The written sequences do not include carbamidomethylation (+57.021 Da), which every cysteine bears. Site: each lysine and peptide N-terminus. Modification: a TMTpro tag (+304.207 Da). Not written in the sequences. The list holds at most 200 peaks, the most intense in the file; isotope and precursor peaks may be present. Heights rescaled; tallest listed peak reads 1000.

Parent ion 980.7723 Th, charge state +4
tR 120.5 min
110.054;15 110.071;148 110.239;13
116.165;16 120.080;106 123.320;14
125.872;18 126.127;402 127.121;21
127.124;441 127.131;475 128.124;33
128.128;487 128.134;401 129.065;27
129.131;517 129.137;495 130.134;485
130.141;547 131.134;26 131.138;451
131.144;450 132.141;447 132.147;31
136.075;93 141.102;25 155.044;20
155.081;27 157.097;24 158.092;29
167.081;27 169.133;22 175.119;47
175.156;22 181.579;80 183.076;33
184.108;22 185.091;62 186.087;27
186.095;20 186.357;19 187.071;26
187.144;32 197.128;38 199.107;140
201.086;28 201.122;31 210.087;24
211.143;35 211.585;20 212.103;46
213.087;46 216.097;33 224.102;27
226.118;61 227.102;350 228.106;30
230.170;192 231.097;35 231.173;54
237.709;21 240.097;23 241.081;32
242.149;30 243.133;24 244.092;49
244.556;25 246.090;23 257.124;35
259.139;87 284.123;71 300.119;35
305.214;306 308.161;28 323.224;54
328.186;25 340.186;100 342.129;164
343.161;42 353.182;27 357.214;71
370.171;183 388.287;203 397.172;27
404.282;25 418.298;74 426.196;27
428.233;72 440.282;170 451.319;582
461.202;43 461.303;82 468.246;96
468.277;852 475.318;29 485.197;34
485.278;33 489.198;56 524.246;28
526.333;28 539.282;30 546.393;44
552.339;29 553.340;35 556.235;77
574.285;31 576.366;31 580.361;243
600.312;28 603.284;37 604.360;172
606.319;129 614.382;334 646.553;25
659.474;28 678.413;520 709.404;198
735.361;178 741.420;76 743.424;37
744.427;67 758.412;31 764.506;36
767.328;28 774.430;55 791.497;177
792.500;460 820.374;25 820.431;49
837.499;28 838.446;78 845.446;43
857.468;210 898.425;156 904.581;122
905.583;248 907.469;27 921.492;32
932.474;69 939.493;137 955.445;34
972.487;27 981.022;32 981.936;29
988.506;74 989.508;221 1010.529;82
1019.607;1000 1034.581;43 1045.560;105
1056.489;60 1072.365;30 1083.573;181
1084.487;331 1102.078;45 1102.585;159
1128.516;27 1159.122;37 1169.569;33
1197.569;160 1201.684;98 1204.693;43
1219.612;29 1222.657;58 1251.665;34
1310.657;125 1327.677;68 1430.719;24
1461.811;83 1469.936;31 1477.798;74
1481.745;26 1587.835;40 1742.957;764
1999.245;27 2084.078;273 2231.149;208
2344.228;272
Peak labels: [(451.319, "y1"), (580.361, "y2"), (709.404, "y3"), (838.446, "y4"), (939.493, "y5"), (1010.529, "y6"), (1251.665, "y8"), (606.319, "b2"), (735.361, "b3"), (898.425, "b4"), (955.445, "b5"), (1084.487, "b6"), (1197.569, "b7"), (1310.657, "b8"), (1742.957, "b9"), (2084.078, "b12"), (2231.149, "b13"), (2344.228, "b14"), (820.431, "y4-18"), (1056.489, "a6"), (340.186, "int PEL"), (342.129, "int PED"), (468.246, "int PELQ"), (489.198, "int PEDF"), (539.282, "int PELQA"), (659.474, "int IIK"), (774.430, "int KPED"), (120.080, "Imm-F"), (136.075, "Imm-Y"), (305.214, "intact tag"), (126.127, "reporter"), (127.121, "reporter"), (127.124, "reporter"), (127.131, "reporter"), (128.124, "reporter"), (128.128, "reporter"), (128.134, "reporter"), (129.131, "reporter"), (129.137, "reporter"), (130.134, "reporter"), (130.141, "reporter"), (131.134, "reporter"), (131.138, "reporter"), (131.144, "reporter"), (132.141, "reporter"), (132.147, "reporter")]
Shortlist:
* WDEYGEIIKPEDFLVPELQATEEEK | almost certain
Modifications: only the fixed ones | Theoretical neutral mass: 3919.0601 Da | Precursor mass error: +0.0 ppm | Explained intensity: 51% | Backbone bonds with an ion: 18 of 24 | Neutral mass: 3919.060 Da

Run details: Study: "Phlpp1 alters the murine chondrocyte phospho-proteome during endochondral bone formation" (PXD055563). The sample was obtained from Mus musculus. Enzyme used for proteolysis: trypsin. Run on Orbitrap Fusion Lumos.